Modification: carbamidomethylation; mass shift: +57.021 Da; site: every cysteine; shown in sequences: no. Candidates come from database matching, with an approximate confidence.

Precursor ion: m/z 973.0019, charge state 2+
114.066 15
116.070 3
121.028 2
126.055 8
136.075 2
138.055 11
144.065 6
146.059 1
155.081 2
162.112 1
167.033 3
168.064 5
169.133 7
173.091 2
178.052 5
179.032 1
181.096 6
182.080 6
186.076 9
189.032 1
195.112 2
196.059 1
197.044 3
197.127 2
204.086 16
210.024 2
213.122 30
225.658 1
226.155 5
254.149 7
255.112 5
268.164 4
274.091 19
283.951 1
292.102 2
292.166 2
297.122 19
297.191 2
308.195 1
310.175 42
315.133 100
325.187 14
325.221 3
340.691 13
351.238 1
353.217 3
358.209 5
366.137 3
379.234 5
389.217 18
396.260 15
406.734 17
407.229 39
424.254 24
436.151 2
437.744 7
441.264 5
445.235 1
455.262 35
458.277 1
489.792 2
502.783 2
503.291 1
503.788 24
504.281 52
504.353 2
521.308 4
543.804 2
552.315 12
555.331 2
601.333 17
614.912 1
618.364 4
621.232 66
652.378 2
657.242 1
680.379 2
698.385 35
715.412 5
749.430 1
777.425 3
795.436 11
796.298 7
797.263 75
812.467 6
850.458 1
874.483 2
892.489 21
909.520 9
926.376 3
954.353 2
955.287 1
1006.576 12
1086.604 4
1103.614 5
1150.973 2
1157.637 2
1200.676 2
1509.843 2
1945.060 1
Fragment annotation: 116.07 is y1 +P, 213.12 is y2 +P, 310.18 is y3 +P, 407.23 is y4 +P, 504.28 is y5 +P, 601.33 is y6 +P, 698.39 is y7 +P, 795.44 is y8 +P, 892.49 is y9 +P, 1086.60 is y11 +PP, 195.11 is y2-H2O, 292.17 is y3-H2O, 389.22 is y4-H2O
Peptide call: QSKQQQMPPPPPPPPPPP
Estimated confidence: 0.85
Runners-up: n/a
Modifications: none
Observed mass: 1943.989 Da

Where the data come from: Biological source: Homo sapiens. Sample details: material: urine; clinical group: healthy; extract: endogenous peptide fraction (ultrafiltrate); fraction: fraction 3-5; method: LC-MS/MS, Q Exactive. For these spectra the fragmentation method was HCD.